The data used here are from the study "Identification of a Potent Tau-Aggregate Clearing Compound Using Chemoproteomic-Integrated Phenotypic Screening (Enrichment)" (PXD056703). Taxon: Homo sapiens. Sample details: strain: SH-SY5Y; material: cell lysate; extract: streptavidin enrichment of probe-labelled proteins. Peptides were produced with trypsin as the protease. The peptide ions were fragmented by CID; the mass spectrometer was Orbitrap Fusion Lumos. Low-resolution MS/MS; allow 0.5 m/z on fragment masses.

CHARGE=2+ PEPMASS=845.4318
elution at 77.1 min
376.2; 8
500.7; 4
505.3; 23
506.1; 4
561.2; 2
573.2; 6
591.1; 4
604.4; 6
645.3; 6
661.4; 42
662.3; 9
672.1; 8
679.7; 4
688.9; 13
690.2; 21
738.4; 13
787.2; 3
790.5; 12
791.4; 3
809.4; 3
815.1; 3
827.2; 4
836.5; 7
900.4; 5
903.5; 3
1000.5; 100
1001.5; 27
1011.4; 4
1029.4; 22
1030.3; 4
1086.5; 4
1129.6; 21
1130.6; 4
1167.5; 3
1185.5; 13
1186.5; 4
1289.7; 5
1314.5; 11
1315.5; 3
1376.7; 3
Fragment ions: y_1 (376.2); y_2 (505.3); y_3 (604.4); y_4 (661.4); y_5 (790.5); y_6 (903.5); y_7 (1000.5); y_7 2+ (500.7); y_8 (1129.6); y_9 (1289.7); y_9 2+ (645.3); y_10 (1376.7); y_10 2+ (688.9); y_11 2+ (738.4); b_5 (561.2); b_6 (690.2); b_7 (787.2); b_8 (900.4); b_9 (1029.4); b_10 (1086.5); b_11 (1185.5); b_12 (1314.5); b_6-H2O (672.1); b_9-H2O (1011.4); b_11-H2O (1167.5); precursor-H2O 2+ (836.5); y_2 isotope (506.1); y_4 isotope (662.3); y_5 isotope (791.4); y_7 isotope (1001.5); b_9 isotope (1030.3); y_8 isotope (1130.6); b_11 isotope (1186.5); b_12 isotope (1315.5)
Ranking: {"VDVSC[Carbamidomethyl]EPLEGVEK[TMT6plex]": 0.99}
Modifications: carbamidomethylation on C5 and a TMT 6/10/11-plex tag on K13
Molecular formula: C69[13C]4H121N16[15N]O26S
Theoretical neutral mass: 1688.8494 Da
Matched intensity: 95%
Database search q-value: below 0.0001
From protein: TP53-binding protein 1 (TP53BP1, Q12888)
Protein positions: 768-780
Protein's organism: Homo sapiens
Neutral mass: 1688.849 Da
Order not fixed by the main ion series: V1-D2